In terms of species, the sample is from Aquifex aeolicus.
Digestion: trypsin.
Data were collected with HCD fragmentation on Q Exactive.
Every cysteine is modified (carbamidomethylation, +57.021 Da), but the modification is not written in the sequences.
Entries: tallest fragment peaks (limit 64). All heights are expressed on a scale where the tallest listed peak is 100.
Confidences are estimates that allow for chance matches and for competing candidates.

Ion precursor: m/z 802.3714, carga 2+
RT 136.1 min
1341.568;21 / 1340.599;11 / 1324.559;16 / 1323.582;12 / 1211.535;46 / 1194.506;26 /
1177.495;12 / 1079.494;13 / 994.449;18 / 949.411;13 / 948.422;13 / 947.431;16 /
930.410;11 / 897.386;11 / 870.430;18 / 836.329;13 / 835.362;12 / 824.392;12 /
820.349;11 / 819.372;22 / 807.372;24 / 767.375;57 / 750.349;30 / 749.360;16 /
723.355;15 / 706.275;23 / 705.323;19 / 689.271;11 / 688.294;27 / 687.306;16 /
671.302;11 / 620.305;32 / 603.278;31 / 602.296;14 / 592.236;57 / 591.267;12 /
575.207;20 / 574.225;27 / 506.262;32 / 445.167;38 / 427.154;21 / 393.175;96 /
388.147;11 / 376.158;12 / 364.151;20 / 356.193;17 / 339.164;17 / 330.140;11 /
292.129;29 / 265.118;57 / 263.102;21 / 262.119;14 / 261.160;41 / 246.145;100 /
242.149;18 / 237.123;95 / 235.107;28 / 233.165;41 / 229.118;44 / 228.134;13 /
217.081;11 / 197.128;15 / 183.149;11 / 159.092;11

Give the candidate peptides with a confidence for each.
TYQLNFGGNTDFLN
Assignment confidence: 99%

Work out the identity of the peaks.
m/z 217.081: internal-TD
m/z 228.134: y2-H2O
m/z 229.118: y2-NH3
m/z 233.165: internal-FL-CO
m/z 235.107: internal-DF-CO
m/z 237.123: a2
m/z 242.149: internal-QL
m/z 246.145: y2
m/z 261.160: internal-FL
m/z 262.119: internal-NF
m/z 263.102: internal-DF
m/z 265.118: b2
m/z 292.129: internal-YQ
m/z 330.140: internal-GGNT
m/z 356.193: internal-QLN
m/z 364.151: internal-TDF
m/z 388.147: internal-GNTD
m/z 393.175: b3
m/z 506.262: b4
m/z 602.296: b5-H2O
m/z 603.278: b5-NH3
m/z 620.305: b5
m/z 705.323: y6-H2O
m/z 749.360: b6-H2O
m/z 750.349: b6-NH3
m/z 767.375: b6
m/z 807.372: b7-NH3
m/z 819.372: y8-H2O
m/z 820.349: y8-NH3
m/z 824.392: b7
m/z 1194.506: b11-NH3
m/z 1211.535: b11
m/z 1340.599: b12-H2O
m/z 1341.568: b12-NH3